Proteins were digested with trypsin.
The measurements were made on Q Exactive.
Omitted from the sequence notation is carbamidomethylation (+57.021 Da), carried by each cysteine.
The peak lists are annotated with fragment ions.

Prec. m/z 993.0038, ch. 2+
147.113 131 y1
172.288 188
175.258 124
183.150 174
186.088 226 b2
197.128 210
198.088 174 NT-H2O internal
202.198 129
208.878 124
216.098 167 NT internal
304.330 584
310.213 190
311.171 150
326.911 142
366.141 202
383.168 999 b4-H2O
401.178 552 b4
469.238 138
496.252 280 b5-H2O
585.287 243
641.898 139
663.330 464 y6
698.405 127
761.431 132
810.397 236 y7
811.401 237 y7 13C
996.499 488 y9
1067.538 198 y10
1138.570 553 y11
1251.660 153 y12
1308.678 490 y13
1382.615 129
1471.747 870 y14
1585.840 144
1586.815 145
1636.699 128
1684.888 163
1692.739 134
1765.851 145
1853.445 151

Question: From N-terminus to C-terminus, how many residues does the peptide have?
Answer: 19 residues long.

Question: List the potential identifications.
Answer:
  ANNTIYGLAASVFSSNIDK - 99%

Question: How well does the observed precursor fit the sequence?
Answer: The mass error is +1.4 ppm, as the calculated m/z is 993.0024.

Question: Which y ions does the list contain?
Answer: y1, y6, y7, y9, y10, y11, y12, y13 and y14.

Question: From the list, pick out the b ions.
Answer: b2 and b4.